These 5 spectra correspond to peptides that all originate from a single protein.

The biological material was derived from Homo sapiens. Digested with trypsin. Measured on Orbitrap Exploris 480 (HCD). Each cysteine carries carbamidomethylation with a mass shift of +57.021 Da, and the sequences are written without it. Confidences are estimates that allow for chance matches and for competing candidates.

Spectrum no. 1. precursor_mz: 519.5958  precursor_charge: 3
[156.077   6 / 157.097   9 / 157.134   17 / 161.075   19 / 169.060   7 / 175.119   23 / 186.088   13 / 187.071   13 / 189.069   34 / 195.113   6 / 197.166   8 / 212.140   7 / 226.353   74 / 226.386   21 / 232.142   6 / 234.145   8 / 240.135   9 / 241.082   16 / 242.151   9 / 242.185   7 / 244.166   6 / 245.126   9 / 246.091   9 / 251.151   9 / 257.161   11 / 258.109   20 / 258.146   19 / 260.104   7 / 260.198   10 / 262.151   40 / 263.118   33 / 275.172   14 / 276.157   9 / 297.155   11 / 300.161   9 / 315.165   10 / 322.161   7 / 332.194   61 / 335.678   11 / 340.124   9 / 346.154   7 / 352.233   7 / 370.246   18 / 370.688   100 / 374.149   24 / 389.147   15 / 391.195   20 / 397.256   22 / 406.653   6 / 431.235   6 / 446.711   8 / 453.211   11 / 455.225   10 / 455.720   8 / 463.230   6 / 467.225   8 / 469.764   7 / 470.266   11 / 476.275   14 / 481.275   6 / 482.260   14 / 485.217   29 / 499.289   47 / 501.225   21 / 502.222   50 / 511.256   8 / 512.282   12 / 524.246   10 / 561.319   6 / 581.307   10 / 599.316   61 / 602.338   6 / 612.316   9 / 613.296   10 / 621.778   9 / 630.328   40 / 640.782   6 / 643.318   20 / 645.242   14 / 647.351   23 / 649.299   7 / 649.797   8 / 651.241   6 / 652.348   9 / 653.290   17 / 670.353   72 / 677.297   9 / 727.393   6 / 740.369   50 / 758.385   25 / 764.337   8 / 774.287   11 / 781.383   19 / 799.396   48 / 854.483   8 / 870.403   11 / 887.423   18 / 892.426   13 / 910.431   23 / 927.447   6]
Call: KIQEMQEASDHLK, probability 99%
Ion assignments: [(260.198, "y2"), (397.256, "y3"), (512.282, "y4"), (599.316, "y5"), (300.161, "y5^2"), (670.353, "y6"), (335.678, "y6^2"), (799.396, "y7"), (927.447, "y8"), (242.185, "b2"), (370.246, "b3"), (499.289, "b4"), (630.328, "b5"), (758.385, "b6"), (887.423, "b7"), (649.299, "b11^2"), (581.307, "y5-H2O"), (652.348, "y6-H2O"), (781.383, "y7-H2O"), (391.195, "y7-H2O^2"), (910.431, "y8-NH3"), (455.225, "y8-H2O^2"), (455.720, "y8-NH3^2"), (649.797, "y11-NH3^2"), (352.233, "b3-H2O"), (481.275, "b4-H2O"), (482.260, "b4-NH3"), (612.316, "b5-H2O"), (613.296, "b5-NH3"), (740.369, "b6-H2O"), (370.688, "b6-H2O^2"), (870.403, "b7-NH3"), (640.782, "b11-NH3^2"), (602.338, "a5"), (242.151, "int(IQ)"), (251.151, "int(HL)"), (258.109, "int(QE)"), (260.104, "int(MQ)"), (340.124, "int(SDH)"), (389.147, "int(QEM)"), (453.211, "int(SDHL)")]

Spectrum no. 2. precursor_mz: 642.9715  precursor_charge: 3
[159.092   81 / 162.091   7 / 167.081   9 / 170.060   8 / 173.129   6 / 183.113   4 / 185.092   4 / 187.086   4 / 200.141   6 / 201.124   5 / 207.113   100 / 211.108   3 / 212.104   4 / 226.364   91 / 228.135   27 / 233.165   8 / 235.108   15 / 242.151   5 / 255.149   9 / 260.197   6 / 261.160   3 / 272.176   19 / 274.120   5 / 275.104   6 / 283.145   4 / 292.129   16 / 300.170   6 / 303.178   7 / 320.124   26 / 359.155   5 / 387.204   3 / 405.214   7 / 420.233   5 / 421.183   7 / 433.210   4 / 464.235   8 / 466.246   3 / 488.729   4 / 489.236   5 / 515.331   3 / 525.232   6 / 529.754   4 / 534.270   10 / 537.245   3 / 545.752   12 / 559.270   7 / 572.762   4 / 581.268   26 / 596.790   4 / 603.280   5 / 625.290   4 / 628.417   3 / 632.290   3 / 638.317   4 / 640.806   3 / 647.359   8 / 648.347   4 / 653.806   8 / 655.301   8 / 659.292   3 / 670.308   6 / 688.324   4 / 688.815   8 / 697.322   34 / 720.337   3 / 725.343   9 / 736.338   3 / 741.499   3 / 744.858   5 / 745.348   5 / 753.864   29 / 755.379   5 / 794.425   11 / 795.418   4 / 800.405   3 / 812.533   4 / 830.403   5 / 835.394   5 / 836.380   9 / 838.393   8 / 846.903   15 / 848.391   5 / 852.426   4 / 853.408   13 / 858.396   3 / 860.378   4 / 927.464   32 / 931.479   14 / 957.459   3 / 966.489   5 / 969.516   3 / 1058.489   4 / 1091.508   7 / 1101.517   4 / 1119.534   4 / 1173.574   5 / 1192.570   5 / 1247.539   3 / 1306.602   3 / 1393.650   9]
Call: SFWLSNTCHFLNCLK, probability 99%
Ion assignments: [(260.197, "y2"), (420.233, "y3"), (647.359, "y5"), (794.425, "y6"), (931.479, "y7"), (466.246, "y7^2"), (1091.508, "y8"), (1192.570, "y9"), (596.790, "y9^2"), (1306.602, "y10"), (653.806, "y10^2"), (753.864, "y12^2"), (846.903, "y13^2"), (235.108, "b2"), (421.183, "b3"), (534.270, "b4"), (836.380, "b7"), (1393.650, "b11"), (697.322, "b11^2"), (744.858, "y12-H2O^2"), (838.393, "y13-NH3^2"), (688.324, "b11-H2O^2"), (688.815, "b11-NH3^2"), (745.348, "b12-H2O^2"), (207.113, "a2"), (173.129, "int(LS-CO)"), (183.113, "int(LS-H2O)"), (200.141, "int(LN-CO)"), (201.124, "int(LS)"), (228.135, "int(LN)"), (233.165, "int(FL-CO)"), (261.160, "int(FL)"), (272.176, "int(WL-CO)"), (274.120, "int(CL)"), (300.170, "int(WL)"), (387.204, "int(WLS)"), (159.092, "immonium W")]

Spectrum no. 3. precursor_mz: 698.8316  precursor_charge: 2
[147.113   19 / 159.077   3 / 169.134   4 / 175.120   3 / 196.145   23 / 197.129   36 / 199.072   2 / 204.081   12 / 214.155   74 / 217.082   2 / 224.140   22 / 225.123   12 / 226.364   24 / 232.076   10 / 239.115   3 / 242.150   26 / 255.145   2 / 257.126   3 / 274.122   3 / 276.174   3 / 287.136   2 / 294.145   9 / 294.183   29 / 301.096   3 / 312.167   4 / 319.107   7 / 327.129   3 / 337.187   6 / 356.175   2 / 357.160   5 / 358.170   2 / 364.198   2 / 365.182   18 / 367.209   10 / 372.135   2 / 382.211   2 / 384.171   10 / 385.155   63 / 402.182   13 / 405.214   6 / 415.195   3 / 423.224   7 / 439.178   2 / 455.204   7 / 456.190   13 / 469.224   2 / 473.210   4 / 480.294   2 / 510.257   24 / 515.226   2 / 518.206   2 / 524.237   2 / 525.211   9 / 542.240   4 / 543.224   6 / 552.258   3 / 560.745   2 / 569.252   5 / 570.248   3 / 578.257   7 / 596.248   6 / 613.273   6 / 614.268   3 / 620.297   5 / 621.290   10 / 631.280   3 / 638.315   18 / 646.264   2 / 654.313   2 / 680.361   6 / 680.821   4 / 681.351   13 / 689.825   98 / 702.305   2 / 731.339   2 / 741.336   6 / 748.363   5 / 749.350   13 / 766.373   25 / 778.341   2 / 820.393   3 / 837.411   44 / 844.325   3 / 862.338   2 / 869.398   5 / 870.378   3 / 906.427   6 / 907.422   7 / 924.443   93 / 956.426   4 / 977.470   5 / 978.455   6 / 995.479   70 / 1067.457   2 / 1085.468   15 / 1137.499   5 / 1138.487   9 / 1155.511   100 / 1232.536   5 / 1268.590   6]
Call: QLCASAQQSEFK, probability 99%
Ion assignments: [(147.113, "y1"), (294.183, "y2"), (423.224, "y3"), (510.257, "y4"), (638.315, "y5"), (766.373, "y6"), (837.411, "y7"), (924.443, "y8"), (995.479, "y9"), (1155.511, "y10"), (578.257, "y10^2"), (1268.590, "y11"), (242.150, "b2"), (402.182, "b3"), (405.214, "y3-H2O"), (621.290, "y5-NH3"), (748.363, "y6-H2O"), (749.350, "y6-NH3"), (906.427, "y8-H2O"), (907.422, "y8-NH3"), (977.470, "y9-H2O"), (978.455, "y9-NH3"), (1137.499, "y10-H2O"), (1138.487, "y10-NH3"), (569.252, "y10-H2O^2"), (224.140, "b2-H2O"), (225.123, "b2-NH3"), (384.171, "b3-H2O"), (385.155, "b3-NH3"), (455.204, "b4-H2O"), (456.190, "b4-NH3"), (542.240, "b5-H2O"), (543.224, "b5-NH3"), (613.273, "b6-H2O"), (741.336, "b7-H2O"), (869.398, "b8-H2O"), (870.378, "b8-NH3"), (956.426, "b9-H2O"), (1085.468, "b10-H2O"), (1232.536, "b11-H2O"), (214.155, "a2"), (689.825, "prec-H2O^2"), (159.077, "int(AS)"), (199.072, "int(SE-H2O)"), (204.081, "int(CA-CO)"), (217.082, "int(SE)"), (232.076, "int(CA)"), (257.126, "int(QQ)"), (274.122, "int(LC)"), (287.136, "int(SAQ)"), (301.096, "int(CAS-H2O)"), (319.107, "int(CAS)"), (358.170, "int(ASAQ)"), (415.195, "int(SAQQ)")]

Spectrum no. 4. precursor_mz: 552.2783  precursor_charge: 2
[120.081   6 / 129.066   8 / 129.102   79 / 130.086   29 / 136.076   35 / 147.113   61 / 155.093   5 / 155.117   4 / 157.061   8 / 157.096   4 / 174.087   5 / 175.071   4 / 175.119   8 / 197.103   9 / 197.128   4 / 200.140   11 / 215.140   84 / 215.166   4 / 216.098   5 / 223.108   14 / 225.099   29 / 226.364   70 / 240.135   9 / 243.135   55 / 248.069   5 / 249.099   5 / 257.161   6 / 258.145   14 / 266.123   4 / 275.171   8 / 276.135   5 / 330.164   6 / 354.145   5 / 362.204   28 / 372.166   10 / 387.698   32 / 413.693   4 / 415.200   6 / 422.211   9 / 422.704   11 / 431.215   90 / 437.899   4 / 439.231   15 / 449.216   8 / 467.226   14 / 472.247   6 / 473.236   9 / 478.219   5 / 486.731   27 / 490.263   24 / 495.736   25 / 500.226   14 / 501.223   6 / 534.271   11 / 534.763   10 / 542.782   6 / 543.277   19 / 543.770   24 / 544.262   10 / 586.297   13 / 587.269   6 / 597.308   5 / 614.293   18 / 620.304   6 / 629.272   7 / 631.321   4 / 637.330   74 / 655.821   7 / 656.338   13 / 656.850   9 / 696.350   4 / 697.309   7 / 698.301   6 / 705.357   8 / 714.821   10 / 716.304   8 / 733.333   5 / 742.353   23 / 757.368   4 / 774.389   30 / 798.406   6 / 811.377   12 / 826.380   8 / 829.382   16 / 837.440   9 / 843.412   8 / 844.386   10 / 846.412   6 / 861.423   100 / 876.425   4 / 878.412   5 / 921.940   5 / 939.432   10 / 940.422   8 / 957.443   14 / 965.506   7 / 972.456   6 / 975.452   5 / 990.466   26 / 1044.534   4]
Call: LESHFQSQK, probability 99%
Ion assignments: [(147.113, "y1"), (275.171, "y2"), (362.204, "y3"), (490.263, "y4"), (637.330, "y5"), (774.389, "y6"), (387.698, "y6^2"), (861.423, "y7"), (431.215, "y7^2"), (990.466, "y8"), (495.736, "y8^2"), (243.135, "b2"), (330.164, "b3"), (467.226, "b4"), (614.293, "b5"), (742.353, "b6"), (829.382, "b7"), (415.200, "b7^2"), (957.443, "b8"), (129.102, "y1-H2O"), (130.086, "y1-NH3"), (257.161, "y2-H2O"), (258.145, "y2-NH3"), (472.247, "y4-H2O"), (473.236, "y4-NH3"), (620.304, "y5-NH3"), (757.368, "y6-NH3"), (843.412, "y7-H2O"), (422.211, "y7-H2O^2"), (422.704, "y7-NH3^2"), (972.456, "y8-H2O"), (486.731, "y8-H2O^2"), (449.216, "b4-H2O"), (811.377, "b7-H2O"), (939.432, "b8-H2O"), (940.422, "b8-NH3"), (215.140, "a2"), (439.231, "a4"), (586.297, "a5"), (543.277, "prec-H2O^2"), (543.770, "prec-NH3^2"), (197.103, "int(SH-CO)"), (216.098, "int(QS)"), (225.099, "int(SH)"), (276.135, "int(FQ)"), (372.166, "int(SHF)"), (500.226, "int(SHFQ)"), (120.081, "immonium F")]

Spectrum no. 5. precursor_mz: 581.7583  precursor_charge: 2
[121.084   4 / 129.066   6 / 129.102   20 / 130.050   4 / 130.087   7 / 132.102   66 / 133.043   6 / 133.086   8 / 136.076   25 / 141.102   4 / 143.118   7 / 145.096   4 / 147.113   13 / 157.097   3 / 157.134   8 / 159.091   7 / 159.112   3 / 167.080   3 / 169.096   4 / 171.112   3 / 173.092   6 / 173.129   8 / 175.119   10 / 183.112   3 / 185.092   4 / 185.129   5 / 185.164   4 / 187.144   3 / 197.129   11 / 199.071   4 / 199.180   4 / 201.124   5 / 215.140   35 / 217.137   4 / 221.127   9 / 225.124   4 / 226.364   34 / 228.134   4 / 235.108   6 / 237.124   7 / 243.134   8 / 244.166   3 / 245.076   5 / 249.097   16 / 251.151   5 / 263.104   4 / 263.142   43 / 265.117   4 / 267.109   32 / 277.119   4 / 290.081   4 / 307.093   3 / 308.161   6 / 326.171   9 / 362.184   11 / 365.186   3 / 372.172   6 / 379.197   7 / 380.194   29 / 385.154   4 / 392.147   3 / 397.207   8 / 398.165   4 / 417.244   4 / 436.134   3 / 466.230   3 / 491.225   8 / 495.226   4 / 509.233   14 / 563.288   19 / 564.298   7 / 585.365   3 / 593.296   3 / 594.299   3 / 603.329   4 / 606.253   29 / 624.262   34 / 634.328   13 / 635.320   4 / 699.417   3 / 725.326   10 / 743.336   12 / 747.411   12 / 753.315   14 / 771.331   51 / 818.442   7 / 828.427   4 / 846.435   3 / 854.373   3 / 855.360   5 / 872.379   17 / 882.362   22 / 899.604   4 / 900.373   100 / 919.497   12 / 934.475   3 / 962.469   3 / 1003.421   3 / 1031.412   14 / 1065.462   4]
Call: EHLEDFEML, probability 99%
Ion assignments: [(132.102, "y1"), (263.142, "y2"), (267.109, "b2"), (380.194, "b3"), (509.233, "b4"), (624.262, "b5"), (771.331, "b6"), (900.373, "b7"), (1031.412, "b8"), (249.097, "b2-H2O"), (362.184, "b3-H2O"), (491.225, "b4-H2O"), (606.253, "b5-H2O"), (753.315, "b6-H2O"), (882.362, "b7-H2O"), (743.336, "a6"), (872.379, "a7"), (1003.421, "a8"), (215.140, "int(LE-CO)"), (225.124, "int(LE-H2O)"), (235.108, "int(DF-CO)"), (243.134, "int(LE)"), (245.076, "int(ED)"), (251.151, "int(HL)"), (263.104, "int(DF)"), (277.119, "int(FE)"), (392.147, "int(EDF)")]

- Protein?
  Unconventional myosin-Vc (MYO5C, Q9NQX4).